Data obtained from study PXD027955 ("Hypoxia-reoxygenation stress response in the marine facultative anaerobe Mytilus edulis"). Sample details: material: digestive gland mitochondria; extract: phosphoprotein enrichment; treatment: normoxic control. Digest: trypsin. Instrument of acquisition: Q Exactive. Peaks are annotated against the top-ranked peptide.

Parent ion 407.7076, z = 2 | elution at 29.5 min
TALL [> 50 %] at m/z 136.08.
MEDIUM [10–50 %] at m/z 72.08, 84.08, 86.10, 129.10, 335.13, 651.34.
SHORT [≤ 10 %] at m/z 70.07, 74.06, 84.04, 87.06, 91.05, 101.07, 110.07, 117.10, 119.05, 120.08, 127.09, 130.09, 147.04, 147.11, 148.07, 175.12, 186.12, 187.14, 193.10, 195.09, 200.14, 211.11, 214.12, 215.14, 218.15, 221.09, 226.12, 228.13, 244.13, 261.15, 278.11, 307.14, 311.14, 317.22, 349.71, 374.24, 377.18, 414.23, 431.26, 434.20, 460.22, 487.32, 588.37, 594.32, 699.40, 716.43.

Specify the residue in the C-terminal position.
K (lysine).

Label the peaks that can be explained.
72.08 is immonium V, 84.08 is immonium K-NH3, 87.06 is immonium N, 129.10 is y1-H2O, 130.09 is y1-NH3, 136.08 is immonium Y, 147.11 is y1, 186.12 is internal NV-CO, 193.10 is a2, 200.14 is y2-H2O, 214.12 is internal NV, 218.15 is y2, 221.09 is b2, 278.11 is internal YN, 317.22 is y3, 335.13 is internal GYN, 377.18 is internal YNV, 414.23 is y4-NH3, 431.26 is y4, 434.20 is internal GYNV, 594.32 is y5, 651.34 is y6

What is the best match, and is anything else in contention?
  YGYNVAK | 99%

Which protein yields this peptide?
B3GALTL (MEDL_43662, A0A8S3TAM0), residues 361 to 367.